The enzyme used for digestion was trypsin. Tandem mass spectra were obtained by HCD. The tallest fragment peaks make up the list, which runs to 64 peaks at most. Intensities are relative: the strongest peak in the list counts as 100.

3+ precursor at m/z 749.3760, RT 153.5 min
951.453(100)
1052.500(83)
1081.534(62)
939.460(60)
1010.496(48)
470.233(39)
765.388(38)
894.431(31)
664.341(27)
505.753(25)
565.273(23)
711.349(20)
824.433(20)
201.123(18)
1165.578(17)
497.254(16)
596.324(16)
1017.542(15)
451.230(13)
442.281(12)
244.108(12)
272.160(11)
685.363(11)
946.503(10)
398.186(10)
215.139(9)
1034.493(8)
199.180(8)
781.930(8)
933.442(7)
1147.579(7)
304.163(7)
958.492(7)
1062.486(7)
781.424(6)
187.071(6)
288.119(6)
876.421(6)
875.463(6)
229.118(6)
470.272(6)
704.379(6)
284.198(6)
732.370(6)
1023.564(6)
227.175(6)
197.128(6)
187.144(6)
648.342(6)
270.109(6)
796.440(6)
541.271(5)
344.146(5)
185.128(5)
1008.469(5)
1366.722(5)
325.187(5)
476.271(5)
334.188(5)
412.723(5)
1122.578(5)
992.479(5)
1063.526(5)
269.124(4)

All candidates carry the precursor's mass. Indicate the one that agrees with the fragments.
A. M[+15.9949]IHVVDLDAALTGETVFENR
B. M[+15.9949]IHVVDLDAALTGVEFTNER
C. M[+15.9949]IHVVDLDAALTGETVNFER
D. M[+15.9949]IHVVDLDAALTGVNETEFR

Choice C (M[+15.9949]IHVVDLDAALTGETVNFER). Compare the matched b and y ions: 20 for A, 18 for B, 22 for C and 18 for D.

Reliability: very strong
Peak labels:
* 185.128 = int(AL)
* 187.071 = int(DA)
* 187.144 = int(LT-CO)
* 197.128 = b2-CH4SO
* 201.123 = int(TV)
* 215.139 = int(LT)
* 229.118 = int(DL)
* 270.109 = int(TGE-H2O)
* 272.160 = int(LTG)
* 288.119 = int(TGE)
* 304.163 = y2
* 334.188 = b3-CH4SO
* 344.146 = int(DLD)
* 398.186 = b3
* 412.723 = b7 2+
* 451.230 = y3
* 470.233 = b8 2+
* 497.254 = b4
* 505.753 = b9 2+
* 541.271 = b10 2+
* 565.273 = y4
* 596.324 = b5
* 648.342 = b12 2+
* 664.341 = y5
* 711.349 = b6
* 732.370 = b14-H2O 2+
* 765.388 = y6
* 796.440 = a7
* 824.433 = b7
* 875.463 = b8-CH4SO
* 876.421 = y7-H2O
* 894.431 = y7
* 933.442 = y8-H2O
* 939.460 = b8
* 946.503 = b9-CH4SO
* 951.453 = y8
* 992.479 = b9-H2O
* 1010.496 = b9
* 1017.542 = b10-CH4SO
* 1034.493 = y9-H2O
* 1052.500 = y9
* 1063.526 = b10-H2O
* 1081.534 = b10
* 1147.579 = y10-H2O
* 1165.578 = y10